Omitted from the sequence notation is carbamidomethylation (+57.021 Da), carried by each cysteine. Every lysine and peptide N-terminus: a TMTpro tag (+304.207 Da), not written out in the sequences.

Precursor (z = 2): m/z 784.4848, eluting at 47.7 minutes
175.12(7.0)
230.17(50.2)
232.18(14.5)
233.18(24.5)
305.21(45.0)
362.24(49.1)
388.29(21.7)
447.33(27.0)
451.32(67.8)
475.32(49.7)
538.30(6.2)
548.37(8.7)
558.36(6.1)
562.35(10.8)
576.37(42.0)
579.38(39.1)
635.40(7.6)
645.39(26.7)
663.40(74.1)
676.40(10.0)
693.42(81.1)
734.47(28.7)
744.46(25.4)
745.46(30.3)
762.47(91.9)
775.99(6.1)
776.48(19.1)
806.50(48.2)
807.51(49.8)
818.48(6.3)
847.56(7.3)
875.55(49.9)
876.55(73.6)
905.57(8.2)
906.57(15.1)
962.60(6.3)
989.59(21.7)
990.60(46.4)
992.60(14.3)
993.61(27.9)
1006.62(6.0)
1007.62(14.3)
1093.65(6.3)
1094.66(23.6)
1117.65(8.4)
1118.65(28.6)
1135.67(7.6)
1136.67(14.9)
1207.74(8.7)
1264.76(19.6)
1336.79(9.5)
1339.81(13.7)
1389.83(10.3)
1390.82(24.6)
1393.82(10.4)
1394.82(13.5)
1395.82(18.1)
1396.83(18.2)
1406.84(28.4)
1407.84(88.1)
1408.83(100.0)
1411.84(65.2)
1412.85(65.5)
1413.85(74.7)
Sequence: GLTSVINQK [firm]
PTMs: only the fixed ones | Formula: C57[13C]14H124N14[15N]4O20 | Calculated mass: 1566.9590 Da | Intensity explained: 47% | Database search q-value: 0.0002 | Protein's organism: Homo sapiens | Observed mass: 1566.955 Da | Residues the ladder does not order: none
Interpreted peaks:
ion	m/z
whole tag	305.21
b1	362.24
a2	447.33
y1	451.32
b2	475.32
a3	548.37
b3-H2O	558.36
y2-NH3	562.35
b3	576.37
y2	579.38
a4	635.40
b4-H2O	645.39
b4	663.40
y3-NH3	676.40
y3	693.42
a5	734.47
b5-H2O	744.46
b5	762.47
y4	806.50
y4 13C	807.51
a6	847.56
b6	875.55
y5	905.57
b7	989.59
y6	992.60
y7	1093.65
b8	1117.65

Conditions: The sample analysed here came from Homo sapiens. The sample: material: cells. The proteins had been digested by trypsin. Fragmentation = HCD.